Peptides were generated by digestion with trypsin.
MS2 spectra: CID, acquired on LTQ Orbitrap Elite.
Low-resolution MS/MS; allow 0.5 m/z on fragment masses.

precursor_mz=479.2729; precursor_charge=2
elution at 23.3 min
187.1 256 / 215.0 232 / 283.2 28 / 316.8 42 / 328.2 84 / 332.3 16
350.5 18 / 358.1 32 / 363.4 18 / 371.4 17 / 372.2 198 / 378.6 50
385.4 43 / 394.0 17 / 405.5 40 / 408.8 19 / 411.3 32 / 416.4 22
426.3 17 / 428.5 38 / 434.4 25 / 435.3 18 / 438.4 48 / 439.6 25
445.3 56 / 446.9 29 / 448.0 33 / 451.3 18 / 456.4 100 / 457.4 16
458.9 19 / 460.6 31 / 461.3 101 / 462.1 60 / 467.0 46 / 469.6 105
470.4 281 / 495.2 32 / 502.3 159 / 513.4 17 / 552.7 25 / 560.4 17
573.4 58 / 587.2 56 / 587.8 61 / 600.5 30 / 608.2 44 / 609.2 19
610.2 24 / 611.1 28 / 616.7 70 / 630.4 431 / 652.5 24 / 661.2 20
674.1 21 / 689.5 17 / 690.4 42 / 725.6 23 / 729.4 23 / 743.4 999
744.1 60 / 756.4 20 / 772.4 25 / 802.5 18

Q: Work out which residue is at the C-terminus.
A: K, that is, lysine.

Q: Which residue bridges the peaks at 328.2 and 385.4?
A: The gap equals 57.2 and corresponds to glycine (G), which has a residue mass of 57.0.

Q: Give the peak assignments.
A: 445.3 y4; 502.3 y5 +G; 630.4 y7 +GA; 743.4 y8 +I; 372.2 y8^2+; 215.0 b2 +TI; 328.2 b3 +I; 385.4 b4 +G; 456.4 b5 +A; 600.5 b7 +GS; 438.4 b5-H2O; 187.1 a2; 470.4 parent-H2O^2+; 457.4 b5 isotope

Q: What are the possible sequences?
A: TIIGAGSPNK (prob. 0.99)

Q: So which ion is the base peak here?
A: You are looking at y8 at m/z 743.4, which corresponds to the last 8 residues (IGAGSPNK), charge 1+.